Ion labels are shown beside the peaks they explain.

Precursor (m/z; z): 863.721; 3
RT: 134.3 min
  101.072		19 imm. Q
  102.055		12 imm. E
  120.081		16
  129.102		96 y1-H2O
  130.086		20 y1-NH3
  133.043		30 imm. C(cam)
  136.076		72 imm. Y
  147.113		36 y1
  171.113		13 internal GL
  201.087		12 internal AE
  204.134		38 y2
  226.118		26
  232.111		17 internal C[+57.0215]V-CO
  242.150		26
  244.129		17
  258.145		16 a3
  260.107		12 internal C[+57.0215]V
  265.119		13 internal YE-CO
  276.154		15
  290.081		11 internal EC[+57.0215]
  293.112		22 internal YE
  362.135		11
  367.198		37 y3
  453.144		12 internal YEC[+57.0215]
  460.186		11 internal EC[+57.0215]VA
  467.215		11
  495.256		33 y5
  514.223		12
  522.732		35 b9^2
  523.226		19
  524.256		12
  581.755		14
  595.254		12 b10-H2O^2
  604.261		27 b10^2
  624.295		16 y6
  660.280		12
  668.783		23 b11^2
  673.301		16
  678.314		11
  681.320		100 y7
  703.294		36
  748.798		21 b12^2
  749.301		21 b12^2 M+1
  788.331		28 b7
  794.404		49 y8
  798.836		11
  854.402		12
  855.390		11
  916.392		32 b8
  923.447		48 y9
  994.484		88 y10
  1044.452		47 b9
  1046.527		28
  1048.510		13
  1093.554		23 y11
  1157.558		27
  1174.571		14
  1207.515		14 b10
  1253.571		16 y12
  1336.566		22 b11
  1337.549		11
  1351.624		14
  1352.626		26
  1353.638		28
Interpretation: DGLC[+57.0215]RADQQYEC[+57.0215]VAEIGEGAYGK - confident
Modified residues: carbamidomethylation on C4 and carbamidomethylation on C12; Formula: C107H165N31O40S2; Intensity explained: 72%; Bond coverage: 15 of 22; Taxon: Homo sapiens; Observed mass: 2588.141 Da; Residues whose order the peaks leave open: D1-D7, G19-A20

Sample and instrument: The sample material stems from Homo sapiens. The sample: material: colorectal tissue, microdissected cells (FFPE); clinical group: adenoma. The proteins underwent trypsin digestion. The fragments were produced by HCD.